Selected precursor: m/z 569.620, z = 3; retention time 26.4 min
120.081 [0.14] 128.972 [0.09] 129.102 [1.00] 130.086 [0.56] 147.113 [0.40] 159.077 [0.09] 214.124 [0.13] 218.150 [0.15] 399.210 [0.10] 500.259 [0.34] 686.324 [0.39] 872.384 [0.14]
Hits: {"RAGNTADADKFDNLAK": 0.90}
Molecular formula: C71H115N23O26
Calculated monoisotopic mass: 1705.8384 Da
Intensity explained: 91%
Backbone bonds with an ion: 6 of 15
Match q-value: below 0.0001
Fragment ions: 120.081: imm F, 129.102: y1-H2O+, 130.086: y1-NH3+, 147.113: y1+, 218.150: y2+, 399.210: b4+, 500.259: b5+, 686.324: b7+, 872.384: b9+

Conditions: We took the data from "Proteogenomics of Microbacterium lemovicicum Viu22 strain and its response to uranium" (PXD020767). Sampled organism(s): Microbacterium sp. LEw-1055. Recorded for this sample: strain: Viu22. Peptides were generated by digestion with trypsin. MS used: Q Exactive HF.